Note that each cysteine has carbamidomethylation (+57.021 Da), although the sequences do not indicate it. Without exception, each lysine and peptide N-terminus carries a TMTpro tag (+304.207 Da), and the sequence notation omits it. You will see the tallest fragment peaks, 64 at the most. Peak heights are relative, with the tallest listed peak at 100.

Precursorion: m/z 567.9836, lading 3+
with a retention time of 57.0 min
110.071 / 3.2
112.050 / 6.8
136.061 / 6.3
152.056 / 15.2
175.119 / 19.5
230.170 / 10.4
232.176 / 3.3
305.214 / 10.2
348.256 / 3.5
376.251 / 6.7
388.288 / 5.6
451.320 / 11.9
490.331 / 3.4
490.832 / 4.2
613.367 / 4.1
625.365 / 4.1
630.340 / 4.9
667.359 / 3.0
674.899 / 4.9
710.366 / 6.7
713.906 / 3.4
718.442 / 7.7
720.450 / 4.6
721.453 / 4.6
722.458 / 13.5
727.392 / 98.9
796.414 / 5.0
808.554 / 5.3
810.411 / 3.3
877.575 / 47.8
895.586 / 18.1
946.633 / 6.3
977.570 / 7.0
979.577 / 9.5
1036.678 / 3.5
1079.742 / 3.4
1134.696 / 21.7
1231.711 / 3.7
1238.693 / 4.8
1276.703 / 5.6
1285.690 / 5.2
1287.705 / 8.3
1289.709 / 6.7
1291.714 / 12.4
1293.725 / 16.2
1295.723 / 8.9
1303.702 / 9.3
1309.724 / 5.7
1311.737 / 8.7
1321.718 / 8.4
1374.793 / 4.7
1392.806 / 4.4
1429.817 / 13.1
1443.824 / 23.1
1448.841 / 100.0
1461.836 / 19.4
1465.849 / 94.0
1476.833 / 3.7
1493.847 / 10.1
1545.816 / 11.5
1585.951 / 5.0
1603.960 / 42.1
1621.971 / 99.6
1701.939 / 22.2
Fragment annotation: {"175.119": "y1 +R", "630.340": "y5", "727.392": "y6 +P", "376.251": "b1 +A", "808.554": "b2 +K", "710.366": "y6-NH3", "796.414": "y7-H3PO4", "877.575": "b3-H3PO4", "1231.711": "b6-H3PO4", "348.256": "a1", "1701.939": "prec", "305.214": "tag ion"}
Putative peptide: AKS[+79.9663]PPCVVR [almost certain]
Backbone bonds with an ion: 5 of 8
From protein: Pleckstrin homology domain-containing family H member 2 (Plekhh2, Q8C115)
Location: 198-206

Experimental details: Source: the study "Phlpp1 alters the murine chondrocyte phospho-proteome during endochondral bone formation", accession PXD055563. The sample originates from Mus musculus. Sample details: material: chondrocytes; extract: phosphopeptide enriched (Fe-NTA); fraction: 06. Peptides were generated by digestion with trypsin. Instrument: Orbitrap Fusion Lumos.